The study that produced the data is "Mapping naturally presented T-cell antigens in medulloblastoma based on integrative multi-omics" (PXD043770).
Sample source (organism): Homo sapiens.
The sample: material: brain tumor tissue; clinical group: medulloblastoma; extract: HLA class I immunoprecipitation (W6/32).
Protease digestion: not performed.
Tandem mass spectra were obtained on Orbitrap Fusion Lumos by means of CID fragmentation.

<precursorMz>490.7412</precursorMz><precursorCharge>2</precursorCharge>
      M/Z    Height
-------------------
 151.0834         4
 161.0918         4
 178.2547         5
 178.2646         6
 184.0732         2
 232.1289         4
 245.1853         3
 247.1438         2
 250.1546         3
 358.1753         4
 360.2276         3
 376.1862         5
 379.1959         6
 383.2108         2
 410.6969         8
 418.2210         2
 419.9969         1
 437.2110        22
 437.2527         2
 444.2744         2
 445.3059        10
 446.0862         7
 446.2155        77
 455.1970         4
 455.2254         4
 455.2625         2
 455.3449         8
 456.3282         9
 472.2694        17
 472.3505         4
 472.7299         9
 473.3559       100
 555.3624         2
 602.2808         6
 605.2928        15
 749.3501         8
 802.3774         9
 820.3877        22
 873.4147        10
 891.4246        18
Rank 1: EVFPEFAAA 99%
Modified residues: none
Calculated monoisotopic mass: 979.4651 Da
Share of listed intensity explained: 26%
From protein: UDP-N-acetylglucosamine--peptide N-acetylglucosaminyltransferase 110 kDa subunit (OGT, O15294)
Position in protein: 355-363
Protein's organism: Homo sapiens
Precursor neutral mass: 979.468 Da
Peak labels: 161.09 (y2) | 232.13 (y3) | 379.20 (y4) | 605.29 (y6) | 376.19 (b3) | 602.28 (b5) | 749.35 (b6) | 820.39 (b7) | 891.42 (b8) | 358.18 (b3-H2O) | 455.23 (b4-H2O) | 802.38 (b7-H2O) | 873.41 (b8-H2O)